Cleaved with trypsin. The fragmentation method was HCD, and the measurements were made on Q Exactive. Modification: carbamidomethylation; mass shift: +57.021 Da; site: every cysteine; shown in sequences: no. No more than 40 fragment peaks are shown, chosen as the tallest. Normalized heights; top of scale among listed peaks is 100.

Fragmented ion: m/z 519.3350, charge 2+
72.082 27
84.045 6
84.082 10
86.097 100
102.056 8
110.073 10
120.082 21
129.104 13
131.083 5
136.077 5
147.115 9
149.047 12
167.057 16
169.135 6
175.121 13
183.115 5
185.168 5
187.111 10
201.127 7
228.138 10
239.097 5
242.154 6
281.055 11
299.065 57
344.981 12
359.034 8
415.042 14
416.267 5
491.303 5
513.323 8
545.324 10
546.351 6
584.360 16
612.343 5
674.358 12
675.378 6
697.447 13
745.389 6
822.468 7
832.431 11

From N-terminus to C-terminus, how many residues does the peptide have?
10 residues in total.

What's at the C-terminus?
R, arginine.

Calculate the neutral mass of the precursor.
Taking the proton mass 1.00728 off the m/z and then multiplying by 2 gives 1036.655 Da.

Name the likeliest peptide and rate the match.
#1 AGVILAPLQR (very high, 99%)

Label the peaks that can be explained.
175.121	y1
416.267	y3
513.323	y4
584.360	y5
697.447	y6
228.138	b3
72.082	Imm-V
84.045	Imm-Q-NH3
86.097	Imm-L/I

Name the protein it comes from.
Nicotinamide/nicotinic acid mononucleotide adenylyltransferase 1 (NMNAT1, Q9HAN9), residues 263 to 272.

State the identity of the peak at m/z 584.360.
You are looking at y5 at m/z 584.360, which corresponds to the last 5 residues (APLQR), charge 1+.

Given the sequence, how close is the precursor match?
The calculated m/z equals 519.3269; accordingly, the error equals +15.5 ppm.